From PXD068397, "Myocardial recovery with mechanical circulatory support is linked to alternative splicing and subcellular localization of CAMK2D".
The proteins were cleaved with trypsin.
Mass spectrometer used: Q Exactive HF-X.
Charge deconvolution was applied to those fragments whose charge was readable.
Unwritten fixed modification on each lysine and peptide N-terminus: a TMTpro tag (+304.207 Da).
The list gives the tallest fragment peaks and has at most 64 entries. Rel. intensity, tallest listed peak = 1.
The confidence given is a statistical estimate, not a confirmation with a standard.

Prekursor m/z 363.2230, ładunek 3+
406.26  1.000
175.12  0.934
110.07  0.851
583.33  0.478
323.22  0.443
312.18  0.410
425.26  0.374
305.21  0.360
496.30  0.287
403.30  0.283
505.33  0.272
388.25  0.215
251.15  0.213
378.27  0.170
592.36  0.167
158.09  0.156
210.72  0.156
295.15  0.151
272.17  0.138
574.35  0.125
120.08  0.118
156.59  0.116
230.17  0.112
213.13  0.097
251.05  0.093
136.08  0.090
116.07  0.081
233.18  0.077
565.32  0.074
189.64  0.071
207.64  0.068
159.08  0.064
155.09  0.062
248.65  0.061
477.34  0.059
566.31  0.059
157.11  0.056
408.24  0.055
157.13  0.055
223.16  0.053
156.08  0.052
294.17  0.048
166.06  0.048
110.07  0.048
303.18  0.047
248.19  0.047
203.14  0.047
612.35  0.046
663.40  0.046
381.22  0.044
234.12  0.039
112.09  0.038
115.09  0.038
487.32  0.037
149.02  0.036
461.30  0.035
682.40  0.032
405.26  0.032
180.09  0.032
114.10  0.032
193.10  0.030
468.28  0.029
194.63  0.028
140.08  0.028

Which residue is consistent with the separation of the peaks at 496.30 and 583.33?
Difference 87.03, in line with serine (S) (residue mass 87.03).

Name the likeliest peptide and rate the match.
TVSALHR
How sure: 0.99

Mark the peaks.
- b1, 406.26
- y1, 175.12
- imm H, 110.07
- y5, 583.33
- y2, 312.18
- y3, 425.26
- whole tag, 305.21
- y4, 496.30
- b2, 505.33
- a1, 378.27
- b3, 592.36
- y1-NH3, 158.09
- y2-NH3, 295.15
- b3-H2O, 574.35
- y2++, 156.59
- y3++, 213.13
- y5-H2O, 565.32
- int(SA), 159.08
- y4++, 248.65
- a2, 477.34
- y5-NH3, 566.31
- y1-H2O, 157.11
- y3-NH3, 408.24
- y2-H2O, 294.17
- b4, 663.40
- imm R-NH3, 112.09
- b2-H2O, 487.32
- y6, 682.40

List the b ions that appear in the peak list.
b1, b2, b3 and b4.